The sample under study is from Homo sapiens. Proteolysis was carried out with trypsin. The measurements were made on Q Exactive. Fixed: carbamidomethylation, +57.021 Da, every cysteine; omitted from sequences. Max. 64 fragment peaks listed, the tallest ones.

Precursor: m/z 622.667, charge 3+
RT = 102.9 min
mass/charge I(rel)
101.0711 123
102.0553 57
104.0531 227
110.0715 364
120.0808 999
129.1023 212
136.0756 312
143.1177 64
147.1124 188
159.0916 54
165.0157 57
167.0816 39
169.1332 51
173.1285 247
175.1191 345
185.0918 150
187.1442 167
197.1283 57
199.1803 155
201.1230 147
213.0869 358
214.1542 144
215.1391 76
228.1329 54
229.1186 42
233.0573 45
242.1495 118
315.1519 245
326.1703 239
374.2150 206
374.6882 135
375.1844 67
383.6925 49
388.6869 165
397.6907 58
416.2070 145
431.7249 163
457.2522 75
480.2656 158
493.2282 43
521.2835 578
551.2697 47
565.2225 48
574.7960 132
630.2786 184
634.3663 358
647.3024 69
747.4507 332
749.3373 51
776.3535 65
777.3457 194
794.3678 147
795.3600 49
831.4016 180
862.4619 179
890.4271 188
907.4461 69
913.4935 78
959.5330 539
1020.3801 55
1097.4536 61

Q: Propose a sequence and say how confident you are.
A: QIMHHFIPDLLFAQR, near certain, 99%

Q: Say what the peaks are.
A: 175.1191 -> y_1+, 374.2150 -> y_3+, 521.2835 -> y_4+, 634.3663 -> y_5+, 747.4507 -> y_6+, 862.4619 -> y_7+, 959.5330 -> y_8+, 480.2656 -> y_8++, 242.1495 -> b_2+, 647.3024 -> b_5+, 794.3678 -> b_6+, 397.6907 -> b_6++, 907.4461 -> b_7+, 493.2282 -> b_4-NH3+, 630.2786 -> b_5-NH3+, 315.1519 -> b_5-H2O++, 776.3535 -> b_6-H2O+, 777.3457 -> b_6-NH3+, 388.6869 -> b_6-H2O++, 890.4271 -> b_7-NH3+, 551.2697 -> b_9-H2O++, 101.0711 -> a_1+, 214.1542 -> a_2+, 185.0918 -> int PD-CO, 201.1230 -> int DL-CO, 213.0869 -> int PD, 229.1186 -> int DL, 326.1703 -> int IPD, 104.0531 -> Imm-M, 110.0715 -> Imm-H, 120.0808 -> Imm-F